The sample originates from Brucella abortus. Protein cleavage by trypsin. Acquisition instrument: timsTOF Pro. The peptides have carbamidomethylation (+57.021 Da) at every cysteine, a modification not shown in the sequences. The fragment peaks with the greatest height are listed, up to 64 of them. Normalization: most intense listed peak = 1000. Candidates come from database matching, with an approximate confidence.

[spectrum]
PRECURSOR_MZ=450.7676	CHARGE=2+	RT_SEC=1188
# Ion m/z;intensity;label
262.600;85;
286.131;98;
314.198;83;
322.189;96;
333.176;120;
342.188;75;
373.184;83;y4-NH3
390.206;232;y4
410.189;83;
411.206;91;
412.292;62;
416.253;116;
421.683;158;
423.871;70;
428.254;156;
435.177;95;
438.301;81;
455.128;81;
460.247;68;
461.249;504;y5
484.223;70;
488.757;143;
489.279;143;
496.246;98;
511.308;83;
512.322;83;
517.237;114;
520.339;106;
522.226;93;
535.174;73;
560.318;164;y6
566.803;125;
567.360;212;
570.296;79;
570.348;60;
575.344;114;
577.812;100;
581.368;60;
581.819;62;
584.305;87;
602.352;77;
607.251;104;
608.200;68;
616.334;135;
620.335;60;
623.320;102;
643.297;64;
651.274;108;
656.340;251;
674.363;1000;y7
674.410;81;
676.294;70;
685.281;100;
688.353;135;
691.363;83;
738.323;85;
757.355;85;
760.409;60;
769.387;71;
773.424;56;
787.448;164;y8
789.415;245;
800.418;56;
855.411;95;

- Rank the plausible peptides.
  ILNVASAGR, almost certain

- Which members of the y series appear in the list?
  y4, y5, y6, y7 and y8.